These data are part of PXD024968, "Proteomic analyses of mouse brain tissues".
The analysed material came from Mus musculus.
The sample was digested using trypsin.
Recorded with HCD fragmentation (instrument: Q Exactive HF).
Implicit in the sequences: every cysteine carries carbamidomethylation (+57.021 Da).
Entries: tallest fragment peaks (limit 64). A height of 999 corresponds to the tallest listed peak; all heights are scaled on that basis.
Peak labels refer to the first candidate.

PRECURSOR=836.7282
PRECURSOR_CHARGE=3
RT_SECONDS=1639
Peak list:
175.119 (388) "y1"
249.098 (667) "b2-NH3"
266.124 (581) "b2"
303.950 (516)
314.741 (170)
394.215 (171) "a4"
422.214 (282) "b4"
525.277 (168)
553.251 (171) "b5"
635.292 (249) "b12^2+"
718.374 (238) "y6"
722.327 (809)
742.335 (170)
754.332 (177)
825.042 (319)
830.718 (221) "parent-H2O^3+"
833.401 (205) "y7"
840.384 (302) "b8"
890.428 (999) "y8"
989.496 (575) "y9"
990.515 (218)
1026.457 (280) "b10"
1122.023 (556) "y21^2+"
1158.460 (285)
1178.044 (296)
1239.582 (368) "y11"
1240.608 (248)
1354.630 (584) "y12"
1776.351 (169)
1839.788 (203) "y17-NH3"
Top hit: HQGVMVGMGQ(deam)KDSYVGDEAQSKR - 90%
Theoretical neutral mass: 2507.1533 Da; Precursor mass error: +3.8 ppm; Matched intensity: 67%; Bond coverage: 12 of 22; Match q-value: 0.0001